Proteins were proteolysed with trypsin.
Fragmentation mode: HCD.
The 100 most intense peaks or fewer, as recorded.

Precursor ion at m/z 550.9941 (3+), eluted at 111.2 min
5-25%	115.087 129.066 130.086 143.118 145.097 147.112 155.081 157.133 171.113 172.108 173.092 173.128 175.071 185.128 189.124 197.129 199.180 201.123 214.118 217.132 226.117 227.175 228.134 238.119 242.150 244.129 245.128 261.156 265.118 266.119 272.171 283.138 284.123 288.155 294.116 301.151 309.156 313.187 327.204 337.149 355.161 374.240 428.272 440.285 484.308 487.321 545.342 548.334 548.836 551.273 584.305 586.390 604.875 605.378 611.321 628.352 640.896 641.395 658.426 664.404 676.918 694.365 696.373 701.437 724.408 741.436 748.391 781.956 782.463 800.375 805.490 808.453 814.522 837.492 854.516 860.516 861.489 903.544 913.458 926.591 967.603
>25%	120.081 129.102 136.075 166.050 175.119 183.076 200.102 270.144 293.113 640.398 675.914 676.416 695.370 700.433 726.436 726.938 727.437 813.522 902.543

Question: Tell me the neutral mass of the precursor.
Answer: It is 1649.960 Da, since (m/z − 1.00728) × 3 gives that value.

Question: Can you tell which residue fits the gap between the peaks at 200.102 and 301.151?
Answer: The interval measures 101.049 and matches threonine (T), residue mass 101.048.

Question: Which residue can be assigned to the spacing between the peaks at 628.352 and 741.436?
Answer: For a gap of 113.084, the match is leucine or isoleucine (L/I), with residue mass 113.084.

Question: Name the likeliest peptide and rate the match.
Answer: AQTAALQLLLAERPR (prob. 0.99)

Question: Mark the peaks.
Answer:
175.119 y1
272.171 y2
428.272 y3
628.352 y5
741.436 y6
854.516 y7
967.603 y8
484.308 y8++
548.334 y9++
604.875 y10++
640.398 y11++
675.914 y12++
726.436 y13++
200.102 b2
301.151 b3
611.321 y5-NH3
724.408 y6-NH3
837.492 y7-NH3
781.956 y14-NH3++
183.076 b2-NH3
283.138 b3-H2O
284.123 b3-NH3
355.161 b4-NH3
172.108 a2
226.117 int(TAA-H2O)
244.129 int(TAA)
313.187 int(ALQ)
548.836 y9++ isotope
605.378 y10++ isotope
640.896 y11++ isotope
641.395 y11++ 2nd isotope
676.416 y12++ isotope
676.918 y12++ 2nd isotope
726.938 y13++ isotope
727.437 y13++ 2nd isotope
782.463 y14-NH3++ isotope

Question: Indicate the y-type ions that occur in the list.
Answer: y1, y2, y3, y5, y6, y7, y8, y9, y10, y11, y12 and y13.

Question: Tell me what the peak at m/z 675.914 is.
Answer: The ion observed at m/z 675.914 is y12++. It represents the last 12 residues (AALQLLLAERPR), charge 2+.

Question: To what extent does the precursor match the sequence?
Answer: Calculation gives m/z 550.9932, hence an error of +1.7 ppm.